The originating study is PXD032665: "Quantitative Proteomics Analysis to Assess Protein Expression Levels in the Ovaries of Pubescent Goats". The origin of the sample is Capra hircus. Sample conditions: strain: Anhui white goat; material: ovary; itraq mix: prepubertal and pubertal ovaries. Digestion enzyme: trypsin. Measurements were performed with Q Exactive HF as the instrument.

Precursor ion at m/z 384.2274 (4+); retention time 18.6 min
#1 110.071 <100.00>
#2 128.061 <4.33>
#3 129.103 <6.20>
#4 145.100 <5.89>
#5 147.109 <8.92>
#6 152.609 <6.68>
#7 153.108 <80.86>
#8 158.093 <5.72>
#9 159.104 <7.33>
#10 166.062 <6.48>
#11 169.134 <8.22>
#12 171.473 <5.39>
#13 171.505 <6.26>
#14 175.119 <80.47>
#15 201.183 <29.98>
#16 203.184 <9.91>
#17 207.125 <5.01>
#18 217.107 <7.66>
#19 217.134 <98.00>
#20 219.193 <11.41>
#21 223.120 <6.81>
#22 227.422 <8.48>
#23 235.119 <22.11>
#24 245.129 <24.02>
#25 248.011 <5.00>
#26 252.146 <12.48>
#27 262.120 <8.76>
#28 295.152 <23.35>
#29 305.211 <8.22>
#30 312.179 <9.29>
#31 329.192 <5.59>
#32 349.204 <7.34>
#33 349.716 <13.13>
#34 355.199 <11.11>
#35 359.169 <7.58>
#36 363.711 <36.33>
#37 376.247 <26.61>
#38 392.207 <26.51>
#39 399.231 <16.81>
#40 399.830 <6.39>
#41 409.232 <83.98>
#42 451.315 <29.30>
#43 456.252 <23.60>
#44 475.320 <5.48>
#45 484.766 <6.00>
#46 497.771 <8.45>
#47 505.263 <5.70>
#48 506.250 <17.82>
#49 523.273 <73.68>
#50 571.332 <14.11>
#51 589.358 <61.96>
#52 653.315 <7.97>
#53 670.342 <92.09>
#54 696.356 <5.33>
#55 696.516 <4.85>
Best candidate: [iTRAQ8plex]-AVNHANTAK[iTRAQ8plex]
Assignment confidence: confident
Theoretical neutral mass: 1532.8884 Da; Precursor error: -5.2 ppm; Explained intensity: 27%; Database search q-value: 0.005; Protein match: Inter-alpha-trypsin inhibitor heavy chain H3 (ITIH3, A0A452FZW8); Location: 67-75; Measured neutral mass: 1532.880 Da; Residues whose order the peaks leave open: T7-A8
Peak labels:
#1 110.071 <100.00> immonium H
#2 128.061 <4.33> ?
#3 129.103 <6.20> ?
#4 145.100 <5.89> ?
#5 147.109 <8.92> ?
#6 152.609 <6.68> ?
#7 153.108 <80.86> ?
#8 158.093 <5.72> ?
#9 159.104 <7.33> ?
#10 166.062 <6.48> ?
#11 169.134 <8.22> ?
#12 171.473 <5.39> ?
#13 171.505 <6.26> ?
#14 175.119 <80.47> ?
#15 201.183 <29.98> ?
#16 203.184 <9.91> ?
#17 207.125 <5.01> ?
#18 217.107 <7.66> ?
#19 217.134 <98.00> ?
#20 219.193 <11.41> ?
#21 223.120 <6.81> ?
#22 227.422 <8.48> ?
#23 235.119 <22.11> ?
#24 245.129 <24.02> ?
#25 248.011 <5.00> ?
#26 252.146 <12.48> ?
#27 262.120 <8.76> ?
#28 295.152 <23.35> ?
#29 305.211 <8.22> intact tag
#30 312.179 <9.29> ?
#31 329.192 <5.59> ?
#32 349.204 <7.34> ?
#33 349.716 <13.13> ?
#34 355.199 <11.11> b4-NH3++
#35 359.169 <7.58> ?
#36 363.711 <36.33> b4++
#37 376.247 <26.61> b1
#38 392.207 <26.51> ?
#39 399.231 <16.81> b5++
#40 399.830 <6.39> ?
#41 409.232 <83.98> ?
#42 451.315 <29.30> y1
#43 456.252 <23.60> b6++
#44 475.320 <5.48> b2
#45 484.766 <6.00> ?
#46 497.771 <8.45> b7-H2O++
#47 505.263 <5.70> ?
#48 506.250 <17.82> ?
#49 523.273 <73.68> ?
#50 571.332 <14.11> ?
#51 589.358 <61.96> b3
#52 653.315 <7.97> ?
#53 670.342 <92.09> ?
#54 696.356 <5.33> ?
#55 696.516 <4.85> ?